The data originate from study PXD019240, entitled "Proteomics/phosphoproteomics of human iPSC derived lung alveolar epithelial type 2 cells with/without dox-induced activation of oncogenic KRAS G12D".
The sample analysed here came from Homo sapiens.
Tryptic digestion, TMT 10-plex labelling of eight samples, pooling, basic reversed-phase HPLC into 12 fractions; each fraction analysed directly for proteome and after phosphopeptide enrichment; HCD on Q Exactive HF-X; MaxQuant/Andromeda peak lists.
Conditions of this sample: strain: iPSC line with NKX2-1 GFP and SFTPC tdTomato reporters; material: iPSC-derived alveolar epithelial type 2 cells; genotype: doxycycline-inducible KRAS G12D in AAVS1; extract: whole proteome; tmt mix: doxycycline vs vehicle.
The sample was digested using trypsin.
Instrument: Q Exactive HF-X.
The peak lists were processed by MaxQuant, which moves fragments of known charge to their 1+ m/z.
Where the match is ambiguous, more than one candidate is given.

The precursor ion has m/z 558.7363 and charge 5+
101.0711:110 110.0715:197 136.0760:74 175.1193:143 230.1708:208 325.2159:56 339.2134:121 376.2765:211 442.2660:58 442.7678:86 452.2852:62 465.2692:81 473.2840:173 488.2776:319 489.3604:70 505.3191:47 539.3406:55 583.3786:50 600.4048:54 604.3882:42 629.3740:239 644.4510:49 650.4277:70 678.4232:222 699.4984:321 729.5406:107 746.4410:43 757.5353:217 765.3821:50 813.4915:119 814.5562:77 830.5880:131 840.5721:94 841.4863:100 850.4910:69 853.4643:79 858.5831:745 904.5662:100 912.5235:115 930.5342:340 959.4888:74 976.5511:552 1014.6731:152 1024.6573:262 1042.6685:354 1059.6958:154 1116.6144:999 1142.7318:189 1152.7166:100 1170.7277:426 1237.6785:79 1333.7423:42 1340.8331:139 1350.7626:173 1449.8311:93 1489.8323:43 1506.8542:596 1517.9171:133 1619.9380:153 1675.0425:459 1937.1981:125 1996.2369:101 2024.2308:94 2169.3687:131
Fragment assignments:
175.1193  y1
473.2840  y4
629.3740  y6
853.4643  y8
1237.6785  y11
1350.7626  y12
1449.8311  y13
1506.8542  y14
1619.9380  y15
644.4510  b2
757.5353  b3
858.5831  b4
1042.6685  b6
1170.7277  b7
1340.8331  b9
1937.1981  b14
2024.2308  b15
1333.7423  y12-NH3
1489.8323  y14-NH3
840.5721  b4-H2O
1024.6573  b6-H2O
1152.7166  b7-H2O
729.5406  a3
830.5880  a4
1014.6731  a6
1142.7318  a7
1996.2369  a15
101.0711  immonium Q
110.0715  immonium H
230.1708  whole tag
Best match: (+229.16)-K(+229.16)GLTPSQIGVILRDSHGVAQVR
Probability: 99%
Other possibilities: none close
Molecular formula: C117[13C]8H215N35[15N]2O34
Error: +0.4 ppm
Intensity explained: 50%
Bonds covered: 14 of 21
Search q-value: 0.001
Protein: Small ribosomal subunit protein uS15 (RPS13, P62277)
Residues: 43-64
Precursor neutral mass: 2788.645 Da
Stretches of unproven order: K1-G2, P5-S6, L12-D14, G17-V18, A19-V21